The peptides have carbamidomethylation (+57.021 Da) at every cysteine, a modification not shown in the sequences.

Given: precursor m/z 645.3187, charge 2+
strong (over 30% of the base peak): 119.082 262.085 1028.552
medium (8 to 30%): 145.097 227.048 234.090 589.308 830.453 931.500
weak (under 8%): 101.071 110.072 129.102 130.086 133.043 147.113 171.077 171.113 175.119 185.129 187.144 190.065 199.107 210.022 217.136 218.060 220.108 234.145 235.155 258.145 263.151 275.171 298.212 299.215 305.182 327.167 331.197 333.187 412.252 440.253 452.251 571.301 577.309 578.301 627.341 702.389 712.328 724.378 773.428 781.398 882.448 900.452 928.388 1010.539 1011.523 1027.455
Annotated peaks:
m/z 1028.552: y10+
m/z 262.085: b2+
m/z 234.090: a2+
m/z 830.453: y8+
m/z 589.308: y5+
m/z 931.500: y9+
m/z 129.102: y1-H2O+
m/z 577.309: internal PTGAIH
m/z 452.251: y4+
m/z 1010.539: y10-H2O+
m/z 110.072: immonium H
m/z 702.389: y6+
m/z 327.167: internal PTGA
m/z 147.113: y1+
m/z 133.043: immonium C(cam)
m/z 305.182: y3+
m/z 1011.523: y10-NH3+
m/z 773.428: y7+
m/z 440.253: internal PTGAI
m/z 130.086: y1-NH3+
m/z 571.301: y5-H2O+
Candidate: TCPTGAIHFGTK
Estimated confidence: 0.99
Lower-ranked matches: nothing close
Modified residues: only the fixed ones | Molecular formula: C56H88N16O17S | Error: -0.4 ppm | Bond coverage: 9 of 11 | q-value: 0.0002

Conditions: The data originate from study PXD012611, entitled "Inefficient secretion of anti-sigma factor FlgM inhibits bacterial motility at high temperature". The sample was obtained from Escherichia coli. The study compares the proteome and transcriptome of Escherichia coli grown at 37°C and at febrile 42°C to explain why motility drops at high temperature. Proteomes were measured by data-independent acquisition, with a project-specific spectral library built from a pooled peptide sample split into high-pH fractions. The sample: run type: fraction series; material: cells; pool: peptides of all growth temperatures (37°C and 42°C); extract: high pH reversed-phase peptide fraction. The digestion used trypsin. The instrument used was Q Exactive.